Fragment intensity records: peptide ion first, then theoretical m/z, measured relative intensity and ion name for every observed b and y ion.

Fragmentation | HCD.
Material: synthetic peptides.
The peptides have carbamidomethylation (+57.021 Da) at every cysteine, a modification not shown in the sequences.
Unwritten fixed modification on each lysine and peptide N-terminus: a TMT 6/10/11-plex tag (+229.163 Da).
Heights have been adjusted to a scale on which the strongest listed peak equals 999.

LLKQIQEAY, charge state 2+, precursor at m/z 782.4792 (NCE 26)
182.081 30 y1
253.118 20 y2
343.254 110 b1
382.161 10 y3
456.338 70 b2
471.331 110 b4^2
510.219 30 y4
527.873 210 b5^2
591.902 420 b6^2
656.424 979 b7^2
691.942 999 b8^2
813.596 40 b3
941.655 40 b4
1054.739 60 b5
1108.620 40 y7
1182.797 20 b6
1221.704 60 y8

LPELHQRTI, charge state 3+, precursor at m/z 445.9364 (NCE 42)
132.102 20 y1
233.150 30 y2
327.688 120 y5^2
343.254 999 b1
389.251 70 y3
410.250 10 b5^2
440.307 60 b2
474.279 10 b6^2
517.309 300 y4
569.350 480 b3
654.368 170 y5
682.434 70 b4
767.452 30 y6
896.495 20 y7
993.548 10 y8

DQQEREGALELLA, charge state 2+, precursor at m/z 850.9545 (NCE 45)
203.139 230 y2
345.197 999 b1
445.266 190 y4
473.256 410 b2
536.765 190 b7^2
572.283 390 b8^2
601.314 450 b3
614.830 529 y11^2
628.825 300 b9^2
678.859 20 y12^2
693.347 519 b10^2
730.357 340 b4
749.889 50 b11^2
806.431 10 b12^2
886.458 20 b5
971.552 60 y9
1015.501 20 b6
1072.522 50 b7
1143.559 70 b8
1256.643 40 b9
1356.712 70 y12
1385.686 60 b10

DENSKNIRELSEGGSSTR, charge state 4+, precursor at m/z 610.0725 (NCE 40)
175.119 999 y1
276.167 74 y2
345.197 481 b1
363.199 111 y3
450.231 37 y4
472.605 111 b8^3
474.240 148 b2
507.252 111 y5
516.790 222 b5^2
553.314 37 b10^3
564.274 481 y6
573.811 407 b6^2
582.325 74 b11^3
588.283 111 b3
589.792 37 y11^2
617.336 37 y15^3
625.339 111 b12^3
630.353 185 b7^2
644.346 74 b13^3
646.334 37 y12^2
655.350 111 y16^3
663.353 148 b14^3
675.315 74 b4
692.364 185 b15^3
693.316 148 y7
698.364 148 y17^3
721.375 74 b16^3
755.057 222 b17^3
780.348 259 y8
893.432 111 y9
937.505 37 b12^2
1022.475 111 y10

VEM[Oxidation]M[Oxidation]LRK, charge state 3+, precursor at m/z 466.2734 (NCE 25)
266.692 70 y2^2
323.234 290 y3^2
329.239 250 b1
376.276 829 y1
396.752 100 y4^2
458.281 999 b2
470.270 490 y5^2
511.272 100 b6^2
534.791 170 y6^2
605.317 340 b3

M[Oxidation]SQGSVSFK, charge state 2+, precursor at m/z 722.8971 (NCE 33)
376.276 999 y1
377.206 685 b1
464.238 221 b2
523.344 488 y2
592.296 197 b3
610.376 999 y3
649.318 93 b4
709.445 360 y4
736.350 151 b5
796.477 186 y5
835.418 116 b6
853.498 511 y6
922.450 93 b7
981.557 337 y7
1068.589 546 y8

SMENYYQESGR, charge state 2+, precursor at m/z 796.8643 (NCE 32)
175.119 500 y1
232.140 125 y2
317.202 624 b1
319.172 999 y3
448.243 250 b2
576.274 125 y5
577.285 624 b3
691.328 749 b4
739.337 250 y6
854.392 999 b5
902.400 250 y7
1016.443 500 y8
1017.455 624 b6
1145.513 624 b7
1274.556 375 b8
1276.526 375 y10
1418.610 250 b10

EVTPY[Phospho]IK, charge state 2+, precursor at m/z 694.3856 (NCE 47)
359.213 999 b1
376.276 420 y1
415.225 30 y4^2
458.281 430 b2
489.360 150 y2
559.329 260 b3
732.389 30 y3
829.442 120 y4
899.411 10 b5
930.490 20 y5

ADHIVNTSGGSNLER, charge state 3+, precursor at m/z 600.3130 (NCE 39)
175.119 160 y1
277.150 619 b3^2
301.207 20 b1
304.162 20 y2
333.692 250 b4^2
383.226 70 b5^2
416.234 480 b2
417.246 100 y3
440.248 60 b6^2
531.289 20 y4
553.293 999 b3
618.321 20 y5
666.377 90 b4
675.342 40 y6
732.363 130 y7
765.446 20 b5
819.396 120 y8
920.443 70 y9
1034.486 120 y10
1133.555 40 y11

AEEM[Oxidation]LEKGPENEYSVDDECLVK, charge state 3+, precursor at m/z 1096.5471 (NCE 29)
301.207 150 b1
376.276 999 y1
430.250 200 b2
475.344 330 y2
559.292 250 b3
588.428 180 y3
653.360 180 b7^2
681.871 80 b8^2
706.328 70 b4
748.459 290 y4
794.918 290 b10^2
819.412 60 b5
851.940 100 b11^2
877.501 579 y5
916.461 340 b12^2
948.455 120 b6
963.454 70 y14^2
992.528 569 y6
997.993 280 b13^2
1041.509 210 b14^2
1107.555 509 y7
1148.556 270 b16^2
1170.593 280 y16^2
1206.070 250 b17^2
1235.115 70 y17^2
1270.591 100 b18^2
1291.657 120 y18^2
1293.656 400 y9
1350.606 110 b19^2
1362.734 50 b8
1365.174 70 y19^2
1407.149 120 b20^2
1429.696 50 y20^2
1456.719 390 y10
1585.762 90 y11
1699.805 130 y12
1925.900 90 y14
1982.922 50 y15

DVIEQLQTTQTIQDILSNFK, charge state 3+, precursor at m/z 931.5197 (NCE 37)
345.197 110 b1
376.276 599 y1
444.266 230 b2
523.344 400 y2
533.311 30 y7^2
557.350 470 b3
637.387 400 y3
686.392 490 b4
724.419 909 y4
814.451 999 b5
818.959 30 y12^2
837.503 649 y5
927.535 659 b6
950.587 220 y6
1055.593 569 b7
1065.614 290 y7
1156.641 200 b8
1193.673 280 y8
1257.689 100 b9
1306.757 80 y9
1385.747 50 b10
1407.804 70 y10
1486.795 40 b11

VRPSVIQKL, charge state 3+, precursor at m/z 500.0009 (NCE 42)
132.102 90 y1
243.174 290 b2^2
291.700 100 b3^2
329.239 310 b1
335.216 310 b4^2
384.750 260 b5^2
441.292 330 b6^2
485.340 170 b2
489.360 949 y2
505.321 380 b7^2
585.382 60 y8^2
617.418 999 y3
669.424 90 b4
730.502 430 y4
768.493 200 b5
829.571 60 y5
881.577 200 b6
916.603 30 y6
1009.636 230 b7
1013.656 170 y7

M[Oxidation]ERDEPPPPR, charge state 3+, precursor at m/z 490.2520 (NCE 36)
175.119 310 y1
233.642 50 y4^2
272.172 50 y2
282.169 140 y5^2
331.678 10 b3^2
369.224 150 y3
389.192 90 b4^2
453.713 390 b5^2
466.277 320 y4
482.254 70 y8^2
502.239 210 b6^2
506.248 20 b2
546.775 100 y9^2
550.766 30 b7^2
563.330 999 y5
599.292 10 b8^2
647.819 20 b9^2
692.373 90 y6
807.400 40 y7

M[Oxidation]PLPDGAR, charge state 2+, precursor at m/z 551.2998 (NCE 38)
175.119 250 y1
246.156 10 y2
303.178 999 y3
377.206 140 b1
418.204 10 y4
515.257 70 y5
587.342 50 b3
725.394 270 y7
799.422 40 b5